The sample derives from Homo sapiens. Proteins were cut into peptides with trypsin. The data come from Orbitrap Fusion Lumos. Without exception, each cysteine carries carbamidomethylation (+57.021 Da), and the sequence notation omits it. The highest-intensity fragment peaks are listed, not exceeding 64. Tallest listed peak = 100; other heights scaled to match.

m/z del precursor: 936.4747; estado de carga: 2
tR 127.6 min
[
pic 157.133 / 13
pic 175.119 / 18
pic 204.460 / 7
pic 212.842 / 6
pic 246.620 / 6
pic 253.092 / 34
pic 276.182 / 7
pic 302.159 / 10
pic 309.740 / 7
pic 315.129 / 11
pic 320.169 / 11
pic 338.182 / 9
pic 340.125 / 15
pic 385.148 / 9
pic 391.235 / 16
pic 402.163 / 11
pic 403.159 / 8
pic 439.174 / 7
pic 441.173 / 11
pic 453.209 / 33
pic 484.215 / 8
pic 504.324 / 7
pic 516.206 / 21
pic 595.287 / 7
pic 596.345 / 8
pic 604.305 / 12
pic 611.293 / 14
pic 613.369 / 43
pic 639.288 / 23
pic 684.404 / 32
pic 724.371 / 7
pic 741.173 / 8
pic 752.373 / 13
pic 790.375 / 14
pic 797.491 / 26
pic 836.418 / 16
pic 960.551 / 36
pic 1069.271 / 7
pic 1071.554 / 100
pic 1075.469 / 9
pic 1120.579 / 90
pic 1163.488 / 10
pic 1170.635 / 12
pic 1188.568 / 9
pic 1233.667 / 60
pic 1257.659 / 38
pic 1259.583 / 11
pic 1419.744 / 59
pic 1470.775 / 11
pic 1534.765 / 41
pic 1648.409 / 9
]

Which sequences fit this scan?
LSHDWLCYLAPEIVR
Probability: 0.99
Other candidates: none in contention

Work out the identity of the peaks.
175.119 y1
253.092 internal HD
320.169 b3-H2O
338.182 b3
340.125 internal SHD
439.174 internal HDW
453.209 b4
596.345 y5-NH3
611.293 a5
613.369 y5
639.288 b5
684.404 y6
752.373 b6
797.491 y7
836.418 y13^2
960.551 y8
1075.469 b8
1120.579 y9
1233.667 y10
1259.583 b10
1419.744 y11
1534.765 y12